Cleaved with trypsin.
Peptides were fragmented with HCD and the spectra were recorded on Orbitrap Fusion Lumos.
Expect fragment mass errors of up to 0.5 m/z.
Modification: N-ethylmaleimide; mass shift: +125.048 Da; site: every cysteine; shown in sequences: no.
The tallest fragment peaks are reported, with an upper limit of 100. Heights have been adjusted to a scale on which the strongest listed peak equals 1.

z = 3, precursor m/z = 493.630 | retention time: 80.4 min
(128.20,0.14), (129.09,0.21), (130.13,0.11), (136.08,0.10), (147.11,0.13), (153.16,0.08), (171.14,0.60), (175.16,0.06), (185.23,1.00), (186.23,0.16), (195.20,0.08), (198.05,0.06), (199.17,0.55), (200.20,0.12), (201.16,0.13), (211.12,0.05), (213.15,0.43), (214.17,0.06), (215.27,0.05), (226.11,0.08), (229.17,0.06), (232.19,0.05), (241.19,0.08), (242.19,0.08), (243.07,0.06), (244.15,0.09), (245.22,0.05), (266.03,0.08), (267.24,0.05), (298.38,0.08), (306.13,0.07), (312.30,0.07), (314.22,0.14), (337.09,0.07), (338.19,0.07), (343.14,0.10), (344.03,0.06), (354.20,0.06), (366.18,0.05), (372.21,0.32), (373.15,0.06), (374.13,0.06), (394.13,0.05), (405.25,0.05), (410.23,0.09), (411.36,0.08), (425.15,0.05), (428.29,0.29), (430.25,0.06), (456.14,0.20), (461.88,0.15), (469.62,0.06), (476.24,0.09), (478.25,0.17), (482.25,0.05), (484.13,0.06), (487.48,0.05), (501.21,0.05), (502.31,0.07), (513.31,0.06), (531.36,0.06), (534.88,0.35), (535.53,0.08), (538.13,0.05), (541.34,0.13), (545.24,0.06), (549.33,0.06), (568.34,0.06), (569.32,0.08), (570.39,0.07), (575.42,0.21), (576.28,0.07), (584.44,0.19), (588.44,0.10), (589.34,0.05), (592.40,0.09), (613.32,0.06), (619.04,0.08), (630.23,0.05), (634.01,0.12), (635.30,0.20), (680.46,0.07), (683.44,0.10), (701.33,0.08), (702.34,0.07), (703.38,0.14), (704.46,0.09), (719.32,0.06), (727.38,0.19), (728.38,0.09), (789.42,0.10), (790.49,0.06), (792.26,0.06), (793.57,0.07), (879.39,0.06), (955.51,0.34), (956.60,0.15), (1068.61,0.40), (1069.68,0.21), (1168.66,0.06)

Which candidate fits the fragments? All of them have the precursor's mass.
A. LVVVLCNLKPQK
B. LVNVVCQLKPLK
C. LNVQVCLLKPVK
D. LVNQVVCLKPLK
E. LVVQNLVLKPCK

A: LVVVLCNLKPQK.

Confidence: confident
Identified fragments:
129.09  y1-H2O+
147.11  y1+
185.23  a2+
195.20  b2-H2O+
213.15  b2+
312.30  b3+
354.20  y3-H2O+
372.21  y3+
373.15  y3+ M+1
456.14  y11+++
478.25  y7++
534.88  y8++
584.44  y9++
613.32  y5+
634.01  y10++
683.44  y11++
727.38  y6+
728.38  y6+ M+1
955.51  y7+
956.60  y7+ M+1
1068.61  y8+
1069.68  y8+ M+1